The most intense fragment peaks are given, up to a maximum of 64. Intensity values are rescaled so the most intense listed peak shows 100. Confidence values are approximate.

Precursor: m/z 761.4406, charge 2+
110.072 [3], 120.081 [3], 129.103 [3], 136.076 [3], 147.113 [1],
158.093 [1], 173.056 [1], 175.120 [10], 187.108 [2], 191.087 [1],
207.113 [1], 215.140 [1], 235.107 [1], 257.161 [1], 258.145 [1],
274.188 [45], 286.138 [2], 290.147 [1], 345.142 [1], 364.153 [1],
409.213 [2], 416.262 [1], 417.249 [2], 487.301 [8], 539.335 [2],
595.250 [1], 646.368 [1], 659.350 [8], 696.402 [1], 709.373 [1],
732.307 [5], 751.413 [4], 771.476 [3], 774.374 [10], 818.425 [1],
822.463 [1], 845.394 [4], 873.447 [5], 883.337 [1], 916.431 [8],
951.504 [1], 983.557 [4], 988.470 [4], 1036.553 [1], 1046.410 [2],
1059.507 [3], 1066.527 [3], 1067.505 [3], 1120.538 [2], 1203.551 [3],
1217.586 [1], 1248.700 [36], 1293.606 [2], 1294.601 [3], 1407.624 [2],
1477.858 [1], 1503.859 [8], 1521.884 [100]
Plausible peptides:
* IPATRPDVAVLDVR - probable
PTMs: none
Formula: C67H116N20O20
Mass error: -0.5 ppm
Share of listed intensity explained: 62%
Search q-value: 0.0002
Protein's organism: Streptomyces rimosus
Neutral mass: 1520.867 Da
Order taken from the database: I1-R5, P6-D7, V8-D12
Peak labels:
110.072 [3] ?, 120.081 [3] ?, 129.103 [3] ?, 136.076 [3] ?, 147.113 [1] ?,
158.093 [1] y1-NH3, 173.056 [1] ?, 175.120 [10] y1, 187.108 [2] ?, 191.087 [1] ?,
207.113 [1] ?, 215.140 [1] ?, 235.107 [1] ?, 257.161 [1] y2-NH3, 258.145 [1] ?,
274.188 [45] y2, 286.138 [2] int DVA, 290.147 [1] ?, 345.142 [1] ?, 364.153 [1] ?,
409.213 [2] ?, 416.262 [1] ?, 417.249 [2] ?, 487.301 [8] ?, 539.335 [2] b5,
595.250 [1] ?, 646.368 [1] ?, 659.350 [8] ?, 696.402 [1] ?, 709.373 [1] ?,
732.307 [5] ?, 751.413 [4] b7, 771.476 [3] y7, 774.374 [10] ?, 818.425 [1] ?,
822.463 [1] ?, 845.394 [4] ?, 873.447 [5] ?, 883.337 [1] ?, 916.431 [8] ?,
951.504 [1] ?, 983.557 [4] y9, 988.470 [4] ?, 1036.553 [1] ?, 1046.410 [2] ?,
1059.507 [3] ?, 1066.527 [3] ?, 1067.505 [3] ?, 1120.538 [2] ?, 1203.551 [3] ?,
1217.586 [1] ?, 1248.700 [36] b12, 1293.606 [2] ?, 1294.601 [3] ?, 1407.624 [2] ?,
1477.858 [1] ?, 1503.859 [8] ?, 1521.884 [100] precursor

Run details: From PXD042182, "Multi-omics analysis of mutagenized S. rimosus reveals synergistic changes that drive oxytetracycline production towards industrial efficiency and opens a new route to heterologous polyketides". The biological source of the sample is Streptomyces rimosus subsp. rimosus. Experimental condition: material: cells. The protease here was trypsin. Mass spectrometer: Q Exactive HF. The peak lists were processed by MaxQuant, which moves fragments of known charge to their 1+ m/z.